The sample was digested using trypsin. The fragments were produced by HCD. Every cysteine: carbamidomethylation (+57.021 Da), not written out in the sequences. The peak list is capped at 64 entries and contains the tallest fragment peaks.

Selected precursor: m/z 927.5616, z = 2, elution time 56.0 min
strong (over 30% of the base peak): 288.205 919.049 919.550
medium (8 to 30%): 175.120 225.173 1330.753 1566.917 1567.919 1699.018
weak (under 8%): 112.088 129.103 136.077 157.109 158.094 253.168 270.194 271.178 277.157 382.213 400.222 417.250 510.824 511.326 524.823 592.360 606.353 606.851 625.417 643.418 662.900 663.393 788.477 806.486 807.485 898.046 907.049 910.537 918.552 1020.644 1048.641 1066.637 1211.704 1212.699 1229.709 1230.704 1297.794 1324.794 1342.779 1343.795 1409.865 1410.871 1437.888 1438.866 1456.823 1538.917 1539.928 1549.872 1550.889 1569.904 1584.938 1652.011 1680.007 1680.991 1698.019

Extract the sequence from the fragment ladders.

Converting the precursor at m/z 927.5616 (2+) to neutral mass gives 1853.109 Da.

y series, read from the C-terminus, starting from water plus a proton (19.018):
y1 175.120: +156.102 = R
y2 288.205: +113.085 = L/I
y3 417.250: +129.045 = E
y5 643.418: +226.168 = perhaps L/I + L/I
y6 806.486: +163.068 = Y
y8 1066.637: +260.151 = possibly F + L/I (order not shown)
y9 1229.709: +163.072 = Y
y10 1342.779: +113.070 = L/I
y11 1456.823: +114.044 = N
y12 1584.938: +128.115 = K
y13 1698.019: +113.081 = L/I
From the last y ion to the intact peptide (MH+): 156.10 = R

b ions: N-terminus first, starting mass one proton (1.007):
b2 270.194: +269.187 = possibly L/I + R (order not shown)
b 625.417: +355.223 = a stretch that the mass alone does not identify
b 788.477: +163.060 = Y
b 1048.641: +260.164 = possibly F + L/I (order not shown)
b 1211.704: +163.063 = Y
b 1324.794: +113.090 = L/I
b 1437.888: +113.094 = L/I
b 1566.917: +129.029 = E
b 1680.007: +113.090 = L/I
Mass difference, last b ion to MH+ minus H2O: 156.10 = R

So far the sequence reads RLKNLY[260.164 Da]YLLELR, with masses in place of the unread parts. L stands for leucine or isoleucine, which have the same mass.

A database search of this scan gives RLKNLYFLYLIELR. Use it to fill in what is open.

Gap 260.164 -> FL (260.152)
Calculated mass 1853.093 Da; observed 1853.109 Da.

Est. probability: 99%
Fragment assignments: 112.088 [imm(R-NH3)]; 136.077 [imm(Y)]; 157.109 [y1-H2O]; 158.094 [y1-NH3]; 175.120 [y1]; 253.168 [b2-NH3]; 270.194 [b2]; 271.178 [y2-NH3]; 277.157 [internal LY]; 288.205 [y2]; 400.222 [y3-NH3]; 417.250 [y3]; 524.823 [b8 2+]; 606.353 [b9 2+]; 606.851 [y9-NH3 2+]; 625.417 [b5]; 643.418 [y5]; 662.900 [b10 2+]; 663.393 [y10-NH3 2+]; 788.477 [b6]; 806.486 [y6]; 807.485 [y6 isotope]; 918.552 [parent-H2O 2+]; 919.049 [parent-NH3 2+]; 919.550 [y7]; 1020.644 [a8]; 1048.641 [b8]; 1066.637 [y8]; 1211.704 [b9]; 1212.699 [y9-NH3]; 1229.709 [y9]; 1230.704 [y9 isotope]; 1324.794 [b10]; 1342.779 [y10]; 1437.888 [b11]; 1456.823 [y11]; 1538.917 [a12]; 1539.928 [a12 isotope]; 1549.872 [b12-NH3]; 1550.889 [b12-NH3 isotope]; 1566.917 [b12]; 1567.919 [y12-NH3]; 1584.938 [y12]; 1652.011 [a13]; 1680.007 [b13]; 1680.991 [y13-NH3]; 1698.019 [y13]; 1699.018 [y13 isotope]